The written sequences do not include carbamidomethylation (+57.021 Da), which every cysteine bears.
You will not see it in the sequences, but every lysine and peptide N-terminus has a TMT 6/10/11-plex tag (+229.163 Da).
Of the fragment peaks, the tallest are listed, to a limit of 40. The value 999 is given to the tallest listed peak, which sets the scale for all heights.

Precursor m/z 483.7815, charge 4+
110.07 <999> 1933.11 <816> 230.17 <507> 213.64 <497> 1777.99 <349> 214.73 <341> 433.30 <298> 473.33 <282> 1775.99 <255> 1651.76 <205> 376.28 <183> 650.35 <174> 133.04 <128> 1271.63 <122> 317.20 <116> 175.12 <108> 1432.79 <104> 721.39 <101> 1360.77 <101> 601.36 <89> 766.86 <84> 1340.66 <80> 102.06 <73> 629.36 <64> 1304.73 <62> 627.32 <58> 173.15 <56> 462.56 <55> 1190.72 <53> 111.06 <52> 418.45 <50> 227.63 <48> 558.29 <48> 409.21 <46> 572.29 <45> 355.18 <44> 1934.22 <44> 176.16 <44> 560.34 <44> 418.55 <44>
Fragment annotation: 102.06 immonium E, 133.04 immonium C(cam), 230.17 tag ion, 376.28 y1, 473.33 y2, 601.36 a3, 629.36 b3, 721.39 b9-H2O^2+, 1432.79 y9
ID: RNENACKGAPK (0.90)
Mods: only the fixed ones | Calculated mass: 1931.0979 Da | Cleavages seen: 4 of 10 | Organism: Homo sapiens | Observed mass: 1931.097 Da

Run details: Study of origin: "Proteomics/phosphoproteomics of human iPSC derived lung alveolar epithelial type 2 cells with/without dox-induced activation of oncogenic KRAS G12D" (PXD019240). The sample was obtained from Homo sapiens. Recorded for this sample: strain: iPSC line with NKX2-1 GFP and SFTPC tdTomato reporters; material: iPSC-derived alveolar epithelial type 2 cells; genotype: doxycycline-inducible KRAS G12D in AAVS1; extract: whole proteome; tmt mix: doxycycline vs vehicle. Protease for the digest: trypsin. Acquisition instrument: Q Exactive HF-X. Processing: isotope clusters collapsed and converted to charge 1; other peaks left as measured.